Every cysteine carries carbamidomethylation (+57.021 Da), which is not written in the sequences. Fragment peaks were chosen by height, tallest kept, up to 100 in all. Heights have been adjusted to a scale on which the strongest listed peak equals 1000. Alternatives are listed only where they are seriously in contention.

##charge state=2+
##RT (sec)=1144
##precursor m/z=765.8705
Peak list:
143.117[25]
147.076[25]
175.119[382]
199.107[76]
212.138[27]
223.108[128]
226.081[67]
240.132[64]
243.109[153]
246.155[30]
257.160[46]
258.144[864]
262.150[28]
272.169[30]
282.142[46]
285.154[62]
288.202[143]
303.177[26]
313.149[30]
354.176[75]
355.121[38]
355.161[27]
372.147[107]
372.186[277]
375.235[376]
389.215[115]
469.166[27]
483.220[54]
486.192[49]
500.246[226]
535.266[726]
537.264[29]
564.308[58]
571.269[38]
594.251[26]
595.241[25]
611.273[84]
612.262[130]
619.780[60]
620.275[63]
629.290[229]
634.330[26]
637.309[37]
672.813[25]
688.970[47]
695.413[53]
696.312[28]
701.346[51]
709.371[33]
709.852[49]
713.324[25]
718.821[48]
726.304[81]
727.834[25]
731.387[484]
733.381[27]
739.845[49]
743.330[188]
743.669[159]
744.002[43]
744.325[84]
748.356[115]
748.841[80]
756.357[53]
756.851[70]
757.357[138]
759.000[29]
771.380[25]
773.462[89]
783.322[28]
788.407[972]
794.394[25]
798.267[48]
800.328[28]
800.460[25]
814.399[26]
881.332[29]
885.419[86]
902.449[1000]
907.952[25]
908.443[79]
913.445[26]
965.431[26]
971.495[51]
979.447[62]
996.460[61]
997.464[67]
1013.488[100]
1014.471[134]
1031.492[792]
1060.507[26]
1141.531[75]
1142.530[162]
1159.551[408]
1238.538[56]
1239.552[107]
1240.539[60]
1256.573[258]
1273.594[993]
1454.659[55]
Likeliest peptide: (+42.01)-SKNQENGPVCSLR (0.99)
Modifications: acetylation on the N-terminus; Calculated monoisotopic mass: 1529.7256 Da; Intensity explained: 76%; Protein match: Ubiquitin carboxyl-terminal hydrolase 3 (USP3, Q9Y6I4); Location: 353-365; Organism: Homo sapiens; Measured neutral mass: 1529.726 Da
Labelled peaks:
175.119 → y1
288.202 → y2
375.235 → y3
535.266 → y4
634.330 → y5
731.387 → y6
788.407 → y7
902.449 → y8
1031.492 → y9
1159.551 → y10
1273.594 → y11
701.346 → y12(2+)
258.144 → b2
372.186 → b3
500.246 → b4
629.290 → b5
743.330 → b6
771.380 → y7-NH3
885.419 → y8-NH3
1013.488 → y9-H2O
1014.471 → y9-NH3
1141.531 → y10-H2O
1142.530 → y10-NH3
571.269 → y10-H2O(2+)
1256.573 → y11-NH3
240.132 → b2-H2O
354.176 → b3-H2O
355.161 → b3-NH3
483.220 → b4-NH3
611.273 → b5-H2O
612.262 → b5-NH3
726.304 → b6-NH3
783.322 → b7-NH3
979.447 → b9-NH3
757.357 → precursor-NH3(2+)
243.109 → int. NQ
486.192 → int. NQEN

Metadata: The specimen is from Homo sapiens. Digestion was done with trypsin. Fragmentation method: HCD.